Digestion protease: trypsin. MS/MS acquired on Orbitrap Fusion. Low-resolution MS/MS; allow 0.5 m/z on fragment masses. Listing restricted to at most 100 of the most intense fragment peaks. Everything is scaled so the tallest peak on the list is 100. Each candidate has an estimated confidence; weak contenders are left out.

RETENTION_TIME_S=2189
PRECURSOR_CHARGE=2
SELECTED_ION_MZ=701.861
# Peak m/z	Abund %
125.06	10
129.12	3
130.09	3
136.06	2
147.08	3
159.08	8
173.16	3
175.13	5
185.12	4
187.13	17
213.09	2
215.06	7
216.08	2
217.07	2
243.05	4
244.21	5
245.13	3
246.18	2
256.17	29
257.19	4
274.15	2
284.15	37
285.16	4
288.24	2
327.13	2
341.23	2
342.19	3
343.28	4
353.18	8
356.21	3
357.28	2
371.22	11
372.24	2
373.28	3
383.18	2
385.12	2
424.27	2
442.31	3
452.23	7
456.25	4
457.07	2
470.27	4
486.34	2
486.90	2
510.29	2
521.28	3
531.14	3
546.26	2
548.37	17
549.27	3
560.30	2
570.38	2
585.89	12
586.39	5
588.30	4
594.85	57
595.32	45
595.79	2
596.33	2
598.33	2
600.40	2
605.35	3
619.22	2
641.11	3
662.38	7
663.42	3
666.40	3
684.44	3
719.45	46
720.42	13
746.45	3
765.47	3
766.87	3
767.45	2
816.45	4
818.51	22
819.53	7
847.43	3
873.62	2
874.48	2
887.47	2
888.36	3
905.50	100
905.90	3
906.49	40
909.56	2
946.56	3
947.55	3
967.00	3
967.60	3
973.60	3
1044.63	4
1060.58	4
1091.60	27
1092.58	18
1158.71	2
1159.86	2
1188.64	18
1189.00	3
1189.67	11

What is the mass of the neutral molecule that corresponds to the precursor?
Using (m/z − 1.00728) × 2, the mass is 1401.707 Da.

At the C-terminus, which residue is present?
Arginine, R.

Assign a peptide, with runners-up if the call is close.
DVPWSVGNPYLR (prob. 99%)

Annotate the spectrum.
136.06 -> Imm-Y | 159.08 -> Imm-W | 175.13 -> y1 | 187.13 -> a2 | 215.06 -> b2 | 284.15 -> a3 | 288.24 -> y2 | 470.27 -> a4 | 548.37 -> y4 | 549.27 -> y4 13C | 585.89 -> y10-H2O++ | 594.85 -> y10++ | 662.38 -> y5 | 663.42 -> y5 13C | 666.40 -> b6-H2O | 684.44 -> b6 | 719.45 -> y6 | 720.42 -> y6 13C | 818.51 -> y7 | 819.53 -> y7 13C | 887.47 -> y8-H2O | 905.50 -> y8 | 1091.60 -> y9 | 1092.58 -> y9 13C | 1188.64 -> y10

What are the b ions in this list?
b2 and b6.